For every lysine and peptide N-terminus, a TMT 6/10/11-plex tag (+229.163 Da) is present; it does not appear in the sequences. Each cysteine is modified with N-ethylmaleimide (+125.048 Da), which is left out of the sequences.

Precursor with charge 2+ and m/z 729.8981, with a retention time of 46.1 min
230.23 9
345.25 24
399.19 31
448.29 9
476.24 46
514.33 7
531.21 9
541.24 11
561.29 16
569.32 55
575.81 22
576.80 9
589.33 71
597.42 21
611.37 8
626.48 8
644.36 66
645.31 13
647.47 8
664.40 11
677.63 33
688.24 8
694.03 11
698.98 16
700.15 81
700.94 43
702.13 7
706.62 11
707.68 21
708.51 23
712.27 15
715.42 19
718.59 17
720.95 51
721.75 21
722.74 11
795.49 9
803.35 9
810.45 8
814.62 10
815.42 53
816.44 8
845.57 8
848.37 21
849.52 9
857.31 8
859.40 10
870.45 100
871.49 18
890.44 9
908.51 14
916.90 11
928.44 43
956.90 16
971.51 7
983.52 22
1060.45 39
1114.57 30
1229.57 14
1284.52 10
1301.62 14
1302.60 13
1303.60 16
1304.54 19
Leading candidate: DMLPELPSATR (prob. 99%)
Modifications: only the fixed ones
Molecular formula: C60[13C]4H108N15[15N]O20S
Explained intensity: 43%
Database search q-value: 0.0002
What each peak is:
230.23 9 unassigned
345.25 24 b1
399.19 31 unassigned
448.29 9 a2
476.24 46 b2
514.33 7 y5-NH3
531.21 9 y5
541.24 11 unassigned
561.29 16 a3
569.32 55 unassigned
575.81 22 unassigned
576.80 9 unassigned
589.33 71 b3
597.42 21 unassigned
611.37 8 unassigned
626.48 8 y6-H2O
644.36 66 y6
645.31 13 y6 13C
647.47 8 unassigned
664.40 11 unassigned
677.63 33 unassigned
688.24 8 unassigned
694.03 11 unassigned
698.98 16 unassigned
700.15 81 unassigned
700.94 43 unassigned
702.13 7 unassigned
706.62 11 unassigned
707.68 21 unassigned
708.51 23 unassigned
712.27 15 unassigned
715.42 19 unassigned
718.59 17 unassigned
720.95 51 precursor-H2O^2
721.75 21 unassigned
722.74 11 unassigned
795.49 9 unassigned
803.35 9 unassigned
810.45 8 unassigned
814.62 10 unassigned
815.42 53 b5
816.44 8 b5 13C
845.57 8 unassigned
848.37 21 unassigned
849.52 9 unassigned
857.31 8 unassigned
859.40 10 unassigned
870.45 100 y8
871.49 18 y8 13C
890.44 9 unassigned
908.51 14 unassigned
916.90 11 unassigned
928.44 43 b6
956.90 16 unassigned
971.51 7 unassigned
983.52 22 y9
1060.45 39 unassigned
1114.57 30 y10
1229.57 14 unassigned
1284.52 10 b10
1301.62 14 unassigned
1302.60 13 unassigned
1303.60 16 unassigned
1304.54 19 unassigned

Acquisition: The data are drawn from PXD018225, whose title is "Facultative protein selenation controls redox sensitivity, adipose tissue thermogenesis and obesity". The sample was sourced from Mus musculus. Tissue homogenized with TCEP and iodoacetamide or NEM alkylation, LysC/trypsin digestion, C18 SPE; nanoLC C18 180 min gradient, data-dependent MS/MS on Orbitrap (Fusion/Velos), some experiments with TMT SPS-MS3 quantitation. Peptides were generated by digestion with trypsin. Fragmentation by CID; spectra measured on LTQ Orbitrap Velos. Low-resolution MS/MS; allow 0.5 m/z on fragment masses.